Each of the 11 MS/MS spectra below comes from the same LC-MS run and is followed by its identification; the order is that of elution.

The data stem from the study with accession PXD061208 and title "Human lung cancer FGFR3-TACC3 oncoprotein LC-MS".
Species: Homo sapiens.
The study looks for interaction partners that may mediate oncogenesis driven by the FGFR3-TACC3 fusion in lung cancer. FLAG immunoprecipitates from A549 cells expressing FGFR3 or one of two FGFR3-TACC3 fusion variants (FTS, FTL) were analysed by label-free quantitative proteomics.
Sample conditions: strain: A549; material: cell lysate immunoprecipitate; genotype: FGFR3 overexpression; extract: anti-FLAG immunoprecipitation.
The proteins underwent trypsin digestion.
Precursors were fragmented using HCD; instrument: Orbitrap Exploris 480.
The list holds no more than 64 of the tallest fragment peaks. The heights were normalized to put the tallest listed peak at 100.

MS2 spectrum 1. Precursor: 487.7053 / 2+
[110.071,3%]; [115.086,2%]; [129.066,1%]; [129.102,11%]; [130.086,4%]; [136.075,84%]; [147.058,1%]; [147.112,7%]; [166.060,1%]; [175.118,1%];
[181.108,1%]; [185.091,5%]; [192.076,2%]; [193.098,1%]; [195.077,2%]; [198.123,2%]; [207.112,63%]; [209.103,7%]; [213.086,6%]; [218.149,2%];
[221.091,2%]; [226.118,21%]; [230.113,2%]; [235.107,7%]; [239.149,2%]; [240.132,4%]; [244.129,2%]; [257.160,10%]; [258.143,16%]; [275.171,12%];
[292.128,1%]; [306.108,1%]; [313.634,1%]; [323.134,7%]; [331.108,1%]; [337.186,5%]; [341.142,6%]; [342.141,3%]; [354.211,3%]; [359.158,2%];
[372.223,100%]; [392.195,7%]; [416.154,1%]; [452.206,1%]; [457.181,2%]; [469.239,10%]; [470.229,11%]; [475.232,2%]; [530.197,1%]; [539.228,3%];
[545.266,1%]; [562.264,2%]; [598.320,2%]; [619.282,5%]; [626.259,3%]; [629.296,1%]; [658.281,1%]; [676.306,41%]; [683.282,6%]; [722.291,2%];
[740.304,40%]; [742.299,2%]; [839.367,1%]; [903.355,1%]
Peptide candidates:
#1 AYGGSM[+15.9949]C[+71.0371]AK (90%)
Peaks accounted for: 147.112: y(1) +K, 218.149: y(2) +A, 392.195: y(3) +C[+71.0371], 539.228: y(4) +M[+15.9949], 626.259: y(5) +S, 313.634: y(5)²⁺, 683.282: y(6) +G, 342.141: y(6)²⁺, 740.304: y(7) +G, 235.107: b(2) +AY, 292.128: b(3) +G, 129.102: y(1)-H2O, 130.086: y(1)-NH3, 475.232: y(4)-CH4SO, 562.264: y(5)-CH4SO, 619.282: y(6)-CH4SO, 676.306: y(7)-CH4SO, 722.291: y(7)-H2O, 839.367: y(8)-CH4SO, 207.112: a(2), 193.098: int YG-CO, 221.091: int YG, 136.075: Y immonium

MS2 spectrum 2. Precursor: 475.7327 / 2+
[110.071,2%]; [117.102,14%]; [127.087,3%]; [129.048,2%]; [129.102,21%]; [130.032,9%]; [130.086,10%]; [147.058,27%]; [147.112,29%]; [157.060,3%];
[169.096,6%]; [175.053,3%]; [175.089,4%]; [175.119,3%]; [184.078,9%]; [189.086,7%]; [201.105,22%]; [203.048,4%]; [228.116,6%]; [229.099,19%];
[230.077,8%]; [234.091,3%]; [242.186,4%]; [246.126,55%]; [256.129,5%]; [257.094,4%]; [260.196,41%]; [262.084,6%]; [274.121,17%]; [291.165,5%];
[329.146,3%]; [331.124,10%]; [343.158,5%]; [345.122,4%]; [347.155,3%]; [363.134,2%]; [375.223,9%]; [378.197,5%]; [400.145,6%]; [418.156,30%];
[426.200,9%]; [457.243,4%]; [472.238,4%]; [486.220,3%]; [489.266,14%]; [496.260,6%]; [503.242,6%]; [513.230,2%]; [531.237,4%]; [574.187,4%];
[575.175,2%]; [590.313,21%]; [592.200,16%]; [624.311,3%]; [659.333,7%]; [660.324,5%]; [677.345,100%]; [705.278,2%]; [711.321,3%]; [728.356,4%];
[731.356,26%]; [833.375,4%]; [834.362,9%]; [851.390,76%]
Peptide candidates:
#1 VC[+71.0371]STNDLK (90%)
Peaks accounted for: 147.112: y(1) +K, 260.196: y(2) +L, 375.223: y(3) +D, 489.266: y(4) +N, 590.313: y(5) +T, 677.345: y(6) +S, 851.390: y(7) +C[+71.0371], 426.200: y(7)²⁺, 274.121: b(2) +VC[+71.0371], 129.102: y(1)-H2O, 130.086: y(1)-NH3, 242.186: y(2)-H2O, 472.238: y(4)-NH3, 659.333: y(6)-H2O, 660.324: y(6)-NH3, 833.375: y(7)-H2O, 834.362: y(7)-NH3, 246.126: a(2), 189.086: int ST, 230.077: int ND, 234.091: int C[+71.0371]S-CO, 262.084: int C[+71.0371]S, 331.124: int TND, 343.158: int NDL, 345.122: int C[+71.0371]ST-H2O, 363.134: int C[+71.0371]ST, 418.156: int STND

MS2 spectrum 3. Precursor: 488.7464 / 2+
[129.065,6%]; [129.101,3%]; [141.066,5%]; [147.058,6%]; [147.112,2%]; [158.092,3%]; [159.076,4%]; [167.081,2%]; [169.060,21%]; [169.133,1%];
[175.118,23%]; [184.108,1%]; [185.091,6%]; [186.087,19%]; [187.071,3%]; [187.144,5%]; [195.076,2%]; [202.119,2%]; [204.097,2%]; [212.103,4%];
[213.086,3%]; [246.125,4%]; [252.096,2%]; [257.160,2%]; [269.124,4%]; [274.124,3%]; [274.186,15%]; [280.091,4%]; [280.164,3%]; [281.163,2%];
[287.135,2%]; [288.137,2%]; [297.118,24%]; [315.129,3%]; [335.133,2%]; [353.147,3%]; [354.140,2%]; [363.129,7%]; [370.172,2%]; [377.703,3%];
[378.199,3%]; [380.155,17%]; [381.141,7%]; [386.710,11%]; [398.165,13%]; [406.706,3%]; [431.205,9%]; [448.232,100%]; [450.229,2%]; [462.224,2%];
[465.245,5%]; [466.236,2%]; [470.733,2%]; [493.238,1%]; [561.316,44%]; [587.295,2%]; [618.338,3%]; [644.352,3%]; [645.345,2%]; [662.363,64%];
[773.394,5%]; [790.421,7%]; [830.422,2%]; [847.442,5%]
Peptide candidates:
#1 EGQTIC[+71.0371]VR (90%)
Peaks accounted for: 175.118: y(1) +R, 274.186: y(2) +V, 448.232: y(3) +C[+71.0371], 561.316: y(4) +I, 281.163: y(4)²⁺, 662.363: y(5) +T, 790.421: y(6) +Q, 847.442: y(7) +G, 187.071: b(2) +EG, 315.129: b(3) +Q, 158.092: y(1)-NH3, 257.160: y(2)-NH3, 431.205: y(3)-NH3, 644.352: y(5)-H2O, 773.394: y(6)-NH3, 386.710: y(6)-H2O²⁺, 830.422: y(7)-NH3, 169.060: b(2)-H2O, 297.118: b(3)-H2O, 398.165: b(4)-H2O, 159.076: a(2), 287.135: a(3), 186.087: int GQ, 288.137: int IC[+71.0371]

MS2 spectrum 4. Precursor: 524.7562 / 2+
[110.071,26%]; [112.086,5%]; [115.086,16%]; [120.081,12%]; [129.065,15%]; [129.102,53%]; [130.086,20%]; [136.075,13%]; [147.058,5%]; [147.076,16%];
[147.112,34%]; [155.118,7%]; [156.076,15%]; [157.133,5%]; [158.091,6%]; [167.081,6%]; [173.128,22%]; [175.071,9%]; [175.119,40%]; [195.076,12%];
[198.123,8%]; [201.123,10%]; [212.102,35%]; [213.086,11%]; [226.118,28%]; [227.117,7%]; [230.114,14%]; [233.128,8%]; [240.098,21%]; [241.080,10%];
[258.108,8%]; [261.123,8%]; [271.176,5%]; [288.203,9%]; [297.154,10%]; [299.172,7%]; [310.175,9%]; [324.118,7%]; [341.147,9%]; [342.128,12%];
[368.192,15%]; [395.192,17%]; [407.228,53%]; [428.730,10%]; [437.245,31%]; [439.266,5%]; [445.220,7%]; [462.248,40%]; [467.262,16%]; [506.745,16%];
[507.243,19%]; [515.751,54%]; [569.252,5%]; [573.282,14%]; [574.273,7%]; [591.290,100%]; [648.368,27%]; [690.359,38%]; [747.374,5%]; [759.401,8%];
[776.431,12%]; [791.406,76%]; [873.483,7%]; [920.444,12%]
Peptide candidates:
#1 QETVEC[+71.0371]LR (90%)
Peaks accounted for: 175.119: y(1) +R, 288.203: y(2) +L, 462.248: y(3) +C[+71.0371], 591.290: y(4) +E, 690.359: y(5) +V, 791.406: y(6) +T, 920.444: y(7) +E, 258.108: b(2) +QE, 158.091: y(1)-NH3, 271.176: y(2)-NH3, 445.220: y(3)-NH3, 573.282: y(4)-H2O, 240.098: b(2)-H2O, 241.080: b(2)-NH3, 341.147: b(3)-H2O, 342.128: b(3)-NH3, 569.252: b(5)-H2O, 230.114: a(2), 515.751: precursor-H2O²⁺, 173.128: int TV-CO, 201.123: int TV, 112.086: R-NH3 immonium

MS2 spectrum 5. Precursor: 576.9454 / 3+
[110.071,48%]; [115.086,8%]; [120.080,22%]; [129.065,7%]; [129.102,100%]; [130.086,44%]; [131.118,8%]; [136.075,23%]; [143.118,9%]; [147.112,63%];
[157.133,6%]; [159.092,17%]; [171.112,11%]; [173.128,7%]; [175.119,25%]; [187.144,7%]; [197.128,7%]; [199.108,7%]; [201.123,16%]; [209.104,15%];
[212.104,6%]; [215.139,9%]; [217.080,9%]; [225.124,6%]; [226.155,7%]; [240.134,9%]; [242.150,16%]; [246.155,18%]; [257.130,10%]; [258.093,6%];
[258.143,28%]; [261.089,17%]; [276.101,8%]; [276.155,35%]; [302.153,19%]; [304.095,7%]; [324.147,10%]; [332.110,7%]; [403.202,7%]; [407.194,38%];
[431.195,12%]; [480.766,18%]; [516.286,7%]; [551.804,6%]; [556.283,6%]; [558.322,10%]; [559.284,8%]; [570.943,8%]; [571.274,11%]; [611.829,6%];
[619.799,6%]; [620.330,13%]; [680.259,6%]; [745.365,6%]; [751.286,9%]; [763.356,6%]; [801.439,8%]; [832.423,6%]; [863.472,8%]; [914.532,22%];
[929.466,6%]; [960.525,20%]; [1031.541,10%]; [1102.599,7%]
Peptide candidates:
#1 EC[+71.0371]WHAAPSQRPTFK (90%)
Peaks accounted for: 147.112: y(1) +K, 863.472: y(7), 960.525: y(8) +P, 480.766: y(8)²⁺, 516.286: y(9)²⁺ +A, 1102.599: y(10) +A, 551.804: y(10)²⁺, 620.330: y(11)²⁺ +H, 304.095: b(2) +EC[+71.0371], 129.102: y(1)-H2O, 130.086: y(1)-NH3, 680.259: b(5)-H2O, 276.101: a(2), 570.943: precursor-H2O³⁺, 571.274: precursor-NH3³⁺, 240.134: int AAP, 110.071: H immonium, 120.080: F immonium, 159.092: W immonium

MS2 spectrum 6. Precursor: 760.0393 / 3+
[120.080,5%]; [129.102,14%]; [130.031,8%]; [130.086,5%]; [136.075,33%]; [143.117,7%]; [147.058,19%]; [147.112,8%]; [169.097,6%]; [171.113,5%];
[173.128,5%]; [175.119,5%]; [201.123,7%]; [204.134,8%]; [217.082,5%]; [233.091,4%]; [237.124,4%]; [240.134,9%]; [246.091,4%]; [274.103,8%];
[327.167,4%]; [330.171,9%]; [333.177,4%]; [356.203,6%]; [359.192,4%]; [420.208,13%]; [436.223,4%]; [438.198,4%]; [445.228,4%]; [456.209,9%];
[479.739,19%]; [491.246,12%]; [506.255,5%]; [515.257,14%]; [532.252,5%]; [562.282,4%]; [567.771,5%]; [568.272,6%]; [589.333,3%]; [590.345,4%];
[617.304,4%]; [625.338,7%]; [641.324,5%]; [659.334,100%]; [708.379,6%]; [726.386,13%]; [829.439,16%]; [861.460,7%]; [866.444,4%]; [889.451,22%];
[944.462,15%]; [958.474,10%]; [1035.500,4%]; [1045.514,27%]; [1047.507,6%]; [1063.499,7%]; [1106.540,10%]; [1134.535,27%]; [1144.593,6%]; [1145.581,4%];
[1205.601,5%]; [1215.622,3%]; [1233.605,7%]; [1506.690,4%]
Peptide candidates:
#1 AQRPTATYC[+71.0371]AVTDGIPAASEGK (90%)
Peaks accounted for: 147.112: y(1) +K, 204.134: y(2) +G, 333.177: y(3) +E, 420.208: y(4) +S, 491.246: y(5) +A, 562.282: y(6) +A, 659.334: y(7) +P, 330.171: y(7)²⁺, 829.439: y(9) +GI, 944.462: y(10) +D, 1045.514: y(11) +T, 1144.593: y(12) +V, 1215.622: y(13) +A, 356.203: b(3) +AQR, 625.338: b(6) +PTA, 726.386: b(7) +T, 889.451: b(8) +Y, 445.228: b(8)²⁺, 1063.499: b(9) +C[+71.0371], 532.252: b(9)²⁺, 1134.535: b(10) +A, 567.771: b(10)²⁺, 1233.605: b(11) +V, 617.304: b(11)²⁺, 1506.690: b(14) +TDG, 129.102: y(1)-H2O, 130.086: y(1)-NH3, 237.124: y(5)-H2O²⁺, 641.324: y(7)-H2O, 708.379: b(7)-H2O, 861.460: a(8), 1035.500: a(9), 1106.540: a(10), 1205.601: a(11), 143.117: int AV-CO, 169.097: int PA, 171.113: int AV, 173.128: int VT-CO, 201.123: int VT, 217.082: int TD, 240.134: int PAA, 246.091: int C[+71.0371]A, 274.103: int TDG, 327.167: int PAAS, 456.209: int PAASE, 136.075: Y immonium, 568.272: b(10)²⁺+i

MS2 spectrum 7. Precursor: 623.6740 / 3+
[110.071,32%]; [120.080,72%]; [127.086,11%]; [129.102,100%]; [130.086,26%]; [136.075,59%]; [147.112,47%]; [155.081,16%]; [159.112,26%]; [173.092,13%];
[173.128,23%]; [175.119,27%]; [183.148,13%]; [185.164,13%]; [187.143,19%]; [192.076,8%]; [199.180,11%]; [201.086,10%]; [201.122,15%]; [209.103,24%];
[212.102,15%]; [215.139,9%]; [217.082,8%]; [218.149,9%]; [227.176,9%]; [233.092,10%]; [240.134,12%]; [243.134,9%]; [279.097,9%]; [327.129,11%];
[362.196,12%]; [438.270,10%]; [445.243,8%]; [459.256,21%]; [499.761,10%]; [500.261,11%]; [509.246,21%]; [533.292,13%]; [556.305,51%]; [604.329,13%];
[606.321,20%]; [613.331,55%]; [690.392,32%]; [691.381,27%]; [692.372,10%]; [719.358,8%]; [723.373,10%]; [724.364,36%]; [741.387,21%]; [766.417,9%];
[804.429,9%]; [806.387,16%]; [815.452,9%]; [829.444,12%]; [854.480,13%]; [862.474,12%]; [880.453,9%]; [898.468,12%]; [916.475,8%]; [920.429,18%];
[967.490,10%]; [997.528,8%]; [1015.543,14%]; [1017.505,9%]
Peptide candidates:
#1 EALEKPFTVIQGPPGTGK (90%)
Peaks accounted for: 147.112: y(1) +K, 459.256: y(5), 556.305: y(6) +P, 613.331: y(7) +G, 741.387: y(8) +Q, 201.086: b(2) +EA, 916.475: b(8), 1015.543: b(9) +V, 129.102: y(1)-H2O, 130.086: y(1)-NH3, 723.373: y(8)-H2O, 724.364: y(8)-NH3, 362.196: y(8)-H2O²⁺, 898.468: b(8)-H2O, 997.528: b(9)-H2O, 499.761: b(9)-NH3²⁺, 173.092: a(2), 445.243: int PFTV, 120.080: F immonium, 500.261: b(9)-NH3²⁺+i

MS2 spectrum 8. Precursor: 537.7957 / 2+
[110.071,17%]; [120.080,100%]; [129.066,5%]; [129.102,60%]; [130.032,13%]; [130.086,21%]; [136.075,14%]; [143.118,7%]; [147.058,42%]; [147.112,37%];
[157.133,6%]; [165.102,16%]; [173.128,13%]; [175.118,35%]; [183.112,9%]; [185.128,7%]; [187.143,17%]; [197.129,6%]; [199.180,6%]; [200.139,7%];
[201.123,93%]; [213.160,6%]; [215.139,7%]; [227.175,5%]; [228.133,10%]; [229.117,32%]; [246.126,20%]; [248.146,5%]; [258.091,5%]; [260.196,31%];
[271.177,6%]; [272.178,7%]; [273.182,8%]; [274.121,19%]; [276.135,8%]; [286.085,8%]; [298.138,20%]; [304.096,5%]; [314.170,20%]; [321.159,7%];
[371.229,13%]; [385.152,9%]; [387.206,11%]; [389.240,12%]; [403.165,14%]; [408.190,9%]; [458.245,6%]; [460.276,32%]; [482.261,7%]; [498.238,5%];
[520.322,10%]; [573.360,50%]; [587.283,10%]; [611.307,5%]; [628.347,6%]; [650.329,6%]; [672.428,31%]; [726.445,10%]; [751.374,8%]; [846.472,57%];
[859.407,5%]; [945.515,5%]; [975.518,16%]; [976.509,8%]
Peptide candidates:
#1 VEC[+71.0371]VLAELK (90%)
Peaks accounted for: 147.112: y(1) +K, 260.196: y(2) +L, 389.240: y(3) +E, 460.276: y(4) +A, 573.360: y(5) +L, 672.428: y(6) +V, 846.472: y(7) +C[+71.0371], 975.518: y(8) +E, 229.117: b(2) +VE, 403.165: b(3) +C[+71.0371], 129.102: y(1)-H2O, 130.086: y(1)-NH3, 371.229: y(3)-H2O, 385.152: b(3)-H2O, 201.123: a(2), 157.133: int LA-CO, 185.128: int LA, 213.160: int VL, 246.126: int C[+71.0371]V-CO, 274.121: int C[+71.0371]V, 286.085: int EC[+71.0371]-H2O, 304.096: int EC[+71.0371], 314.170: int LAE, 387.206: int C[+71.0371]VL, 458.245: int C[+71.0371]VLA

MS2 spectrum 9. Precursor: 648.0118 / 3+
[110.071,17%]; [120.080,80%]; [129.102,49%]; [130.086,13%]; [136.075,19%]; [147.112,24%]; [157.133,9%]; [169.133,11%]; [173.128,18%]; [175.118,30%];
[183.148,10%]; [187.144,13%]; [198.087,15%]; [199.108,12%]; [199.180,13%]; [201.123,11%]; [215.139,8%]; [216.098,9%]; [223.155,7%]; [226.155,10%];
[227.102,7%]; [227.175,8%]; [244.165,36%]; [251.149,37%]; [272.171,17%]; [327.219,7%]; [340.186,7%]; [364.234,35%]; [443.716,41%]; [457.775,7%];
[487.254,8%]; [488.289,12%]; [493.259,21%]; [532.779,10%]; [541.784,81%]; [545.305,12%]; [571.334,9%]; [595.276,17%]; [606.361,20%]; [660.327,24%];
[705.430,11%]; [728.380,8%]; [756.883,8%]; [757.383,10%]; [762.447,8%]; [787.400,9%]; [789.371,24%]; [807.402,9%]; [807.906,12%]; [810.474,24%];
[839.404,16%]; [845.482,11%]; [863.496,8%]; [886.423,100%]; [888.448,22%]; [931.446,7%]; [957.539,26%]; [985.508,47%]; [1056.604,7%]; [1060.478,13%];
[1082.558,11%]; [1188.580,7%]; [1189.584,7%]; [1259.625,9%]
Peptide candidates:
#1 KLTQPIEFVPEDEIQR (90%)
Peaks accounted for: 175.118: y(1) +R, 545.305: y(4) +EIQ, 660.327: y(5) +D, 789.371: y(6) +E, 886.423: y(7) +P, 443.716: y(7)²⁺, 810.474: b(7), 957.539: b(8) +F, 1056.604: b(9) +V, 340.186: int PIE, 487.254: int PIEF, 120.080: F immonium

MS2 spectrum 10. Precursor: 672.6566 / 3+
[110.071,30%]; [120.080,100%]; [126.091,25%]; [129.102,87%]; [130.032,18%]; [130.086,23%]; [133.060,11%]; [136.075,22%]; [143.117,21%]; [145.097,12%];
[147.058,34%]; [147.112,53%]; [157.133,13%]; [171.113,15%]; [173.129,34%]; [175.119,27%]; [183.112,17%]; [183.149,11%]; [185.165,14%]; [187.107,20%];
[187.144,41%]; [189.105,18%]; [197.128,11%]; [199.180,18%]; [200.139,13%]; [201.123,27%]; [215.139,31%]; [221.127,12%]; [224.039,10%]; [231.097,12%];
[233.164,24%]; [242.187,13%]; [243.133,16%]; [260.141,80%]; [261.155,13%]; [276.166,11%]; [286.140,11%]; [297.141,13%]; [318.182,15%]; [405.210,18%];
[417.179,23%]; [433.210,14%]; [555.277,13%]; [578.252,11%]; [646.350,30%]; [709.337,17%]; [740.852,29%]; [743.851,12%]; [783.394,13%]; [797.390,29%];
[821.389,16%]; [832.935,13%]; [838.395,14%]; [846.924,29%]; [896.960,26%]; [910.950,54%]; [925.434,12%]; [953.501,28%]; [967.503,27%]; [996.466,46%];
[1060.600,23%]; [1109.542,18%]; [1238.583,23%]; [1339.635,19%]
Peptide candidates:
#1 C[+71.0371]LELFTELAEDKENYK (90%)
Peaks accounted for: 147.112: y(1) +K, 925.434: y(7), 996.466: y(8) +A, 1109.542: y(9) +L, 555.277: y(9)²⁺, 1238.583: y(10) +E, 1339.635: y(11) +T, 743.851: y(12)²⁺ +F, 417.179: b(3) +C[+71.0371]LE, 129.102: y(1)-H2O, 130.086: y(1)-NH3, 147.058: a(1), 260.141: a(2), 120.080: F immonium, 136.075: Y immonium

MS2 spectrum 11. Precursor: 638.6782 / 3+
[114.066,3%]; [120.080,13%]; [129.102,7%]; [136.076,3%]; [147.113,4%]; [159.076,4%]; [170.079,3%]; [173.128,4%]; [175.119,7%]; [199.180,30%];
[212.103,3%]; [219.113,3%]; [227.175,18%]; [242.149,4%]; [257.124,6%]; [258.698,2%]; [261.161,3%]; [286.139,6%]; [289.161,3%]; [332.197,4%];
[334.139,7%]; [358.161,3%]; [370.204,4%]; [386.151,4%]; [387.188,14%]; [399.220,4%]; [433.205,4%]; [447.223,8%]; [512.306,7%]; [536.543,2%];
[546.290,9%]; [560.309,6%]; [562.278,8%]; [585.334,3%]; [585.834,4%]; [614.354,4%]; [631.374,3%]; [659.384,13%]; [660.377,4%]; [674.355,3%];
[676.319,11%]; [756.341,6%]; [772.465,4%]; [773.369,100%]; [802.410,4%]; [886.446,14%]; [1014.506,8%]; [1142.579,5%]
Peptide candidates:
#1 LIVDAFLQQLPNC[+71.0371]VNR (90%)
Peaks accounted for: 175.119: y(1) +R, 289.161: y(2) +N, 562.278: y(4) +C[+71.0371]V, 676.319: y(5) +N, 773.369: y(6) +P, 387.188: y(6)²⁺, 886.446: y(7) +L, 1014.506: y(8) +Q, 1142.579: y(9) +Q, 227.175: b(2) +LI, 512.306: b(5) +VDA, 659.384: b(6) +F, 772.465: b(7) +L, 756.341: y(6)-NH3, 199.180: a(2), 212.103: int PN, 219.113: int AF, 242.149: int LQ, 257.124: int QQ, 261.161: int FL, 286.139: int VDA, 332.197: int AFL, 334.139: int DAF, 386.151: int PNC[+71.0371], 433.205: int VDAF, 447.223: int DAFL, 120.080: F immonium